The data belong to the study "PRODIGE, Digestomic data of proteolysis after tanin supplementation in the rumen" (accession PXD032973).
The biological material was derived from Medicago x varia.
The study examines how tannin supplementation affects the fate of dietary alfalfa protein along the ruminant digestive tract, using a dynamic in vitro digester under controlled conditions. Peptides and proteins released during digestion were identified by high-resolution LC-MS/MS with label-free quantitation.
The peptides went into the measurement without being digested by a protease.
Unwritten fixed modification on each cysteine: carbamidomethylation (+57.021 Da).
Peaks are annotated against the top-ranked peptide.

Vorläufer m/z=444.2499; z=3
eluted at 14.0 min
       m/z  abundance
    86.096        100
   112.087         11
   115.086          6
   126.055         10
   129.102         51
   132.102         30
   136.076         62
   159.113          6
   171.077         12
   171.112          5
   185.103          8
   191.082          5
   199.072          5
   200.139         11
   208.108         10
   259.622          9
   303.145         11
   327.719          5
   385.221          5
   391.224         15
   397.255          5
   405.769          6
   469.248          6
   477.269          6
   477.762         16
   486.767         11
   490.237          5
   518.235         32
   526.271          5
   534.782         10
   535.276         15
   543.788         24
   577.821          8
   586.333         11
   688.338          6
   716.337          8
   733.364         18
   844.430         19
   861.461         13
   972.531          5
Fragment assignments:
86.096  immonium L/I
136.076  immonium Y
518.235  b4
132.102  y1
543.788  b9^2
844.430  b7
477.762  b8-H2O^2
535.276  b9-NH3^2
171.077  a2
112.087  immonium R-NH3
486.767  b8^2
534.782  b9-H2O^2
259.622  b4^2
716.337  b6
688.338  a6
490.237  a4
972.531  b8
199.072  b2
Sequence: (-17.03)-QSYRPTKKNIL, probability 0.90
Modifications: cyclisation to pyroglutamate on the N-terminus
Theoretical neutral mass: 1329.7405 Da
Matched intensity: 63%
Backbone bonds with an ion: 7 of 10
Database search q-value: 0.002
Observed mass: 1329.728 Da
Residues the ladder does not order: Q1-S2, Y3-R4, P5-T6